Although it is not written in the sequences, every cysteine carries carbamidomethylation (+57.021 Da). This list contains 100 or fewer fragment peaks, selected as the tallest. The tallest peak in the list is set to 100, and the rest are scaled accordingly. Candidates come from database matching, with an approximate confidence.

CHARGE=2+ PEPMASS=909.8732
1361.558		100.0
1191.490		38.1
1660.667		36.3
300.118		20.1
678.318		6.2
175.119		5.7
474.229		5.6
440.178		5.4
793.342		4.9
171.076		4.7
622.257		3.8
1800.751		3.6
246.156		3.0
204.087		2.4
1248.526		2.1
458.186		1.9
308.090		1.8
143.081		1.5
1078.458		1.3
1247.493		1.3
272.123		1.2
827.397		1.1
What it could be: {"GTP(ox)GEP(ox)GP(ox)P(ox)GDDGFP(ox)GER": "medium"}
Ions assigned: 143.081 is int. P(ox)G-CO; 171.076 is int. P(ox)G; 175.119 is y1; 272.123 is b3; 300.118 is int. P(ox)GE; 440.178 is b5-H2O; 458.186 is b5; 474.229 is y4; 678.318 is y6; 793.342 is y7; 1191.490 is y11; 1361.558 is y13; 1660.667 is y16

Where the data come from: Sample organism: Homo sapiens. Experimental condition: material: kidney glomeruli (laser-microdissected, FFPE biopsy); clinical group: primary focal segmental glomerulosclerosis. Proteins were digested with trypsin. Analysis was carried out on Q Exactive.